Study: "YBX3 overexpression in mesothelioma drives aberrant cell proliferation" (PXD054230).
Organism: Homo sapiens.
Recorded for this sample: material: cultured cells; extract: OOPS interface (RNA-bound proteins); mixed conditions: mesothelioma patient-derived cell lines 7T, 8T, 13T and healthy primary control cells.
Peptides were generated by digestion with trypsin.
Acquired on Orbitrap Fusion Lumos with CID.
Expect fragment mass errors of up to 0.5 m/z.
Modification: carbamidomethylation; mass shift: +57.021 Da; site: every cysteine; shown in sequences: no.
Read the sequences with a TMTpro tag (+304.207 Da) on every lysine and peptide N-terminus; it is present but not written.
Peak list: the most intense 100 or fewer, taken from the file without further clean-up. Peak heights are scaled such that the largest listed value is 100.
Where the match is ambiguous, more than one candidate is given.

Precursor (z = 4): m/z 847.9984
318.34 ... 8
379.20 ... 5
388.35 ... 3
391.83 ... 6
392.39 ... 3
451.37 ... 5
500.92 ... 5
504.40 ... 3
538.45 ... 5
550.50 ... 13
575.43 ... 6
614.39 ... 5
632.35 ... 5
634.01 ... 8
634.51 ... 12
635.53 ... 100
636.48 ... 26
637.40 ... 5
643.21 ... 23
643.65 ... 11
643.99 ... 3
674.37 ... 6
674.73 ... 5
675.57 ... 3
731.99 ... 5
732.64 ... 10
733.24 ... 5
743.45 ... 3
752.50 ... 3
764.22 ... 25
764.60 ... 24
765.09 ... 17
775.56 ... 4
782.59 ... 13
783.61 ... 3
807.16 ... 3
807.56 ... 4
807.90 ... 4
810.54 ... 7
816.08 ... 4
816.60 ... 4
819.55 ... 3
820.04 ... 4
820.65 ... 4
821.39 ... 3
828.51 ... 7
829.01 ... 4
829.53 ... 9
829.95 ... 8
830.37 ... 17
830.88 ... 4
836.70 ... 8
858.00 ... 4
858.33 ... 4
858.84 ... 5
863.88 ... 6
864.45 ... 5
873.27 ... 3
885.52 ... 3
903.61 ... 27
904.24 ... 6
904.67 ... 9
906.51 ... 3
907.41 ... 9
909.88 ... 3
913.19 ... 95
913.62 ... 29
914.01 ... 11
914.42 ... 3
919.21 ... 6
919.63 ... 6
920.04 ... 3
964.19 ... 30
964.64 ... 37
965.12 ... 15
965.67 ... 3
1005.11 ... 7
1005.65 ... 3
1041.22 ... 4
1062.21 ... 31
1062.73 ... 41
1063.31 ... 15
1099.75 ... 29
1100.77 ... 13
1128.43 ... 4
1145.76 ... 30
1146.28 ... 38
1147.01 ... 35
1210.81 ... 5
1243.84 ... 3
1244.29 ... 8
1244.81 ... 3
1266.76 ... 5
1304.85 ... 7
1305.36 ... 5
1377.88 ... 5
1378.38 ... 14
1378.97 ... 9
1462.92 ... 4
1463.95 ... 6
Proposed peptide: AQAVTQPVPLANKPVPAQSTFPSK [99%]
Modifications: only the fixed ones
Chemical formula: C136[13C]21H257N33[15N]6O42
Calculated monoisotopic mass: 3387.9700 Da
Precursor mass error: -1.6 ppm
Matched intensity: 33%
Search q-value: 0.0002
Organism: Homo sapiens
Order not fixed by the main ion series: A1-Q2, V4-T5, P7-V8, P9-K13, P14-V15, P16-T20
Fragment assignments:
451.37  y1
538.45  y2
635.53  y3
782.59  y4
1266.76  y9
1462.92  y11
1145.76  y16^2
764.22  y16^3
1243.84  y18^2
504.40  b2
575.43  b3
775.56  b5
903.61  b6
1099.75  b8
964.19  b13^2
1062.21  b15^2
1377.88  b21^2
636.48  y3 isotope
783.61  y4 isotope
1100.77  b8 isotope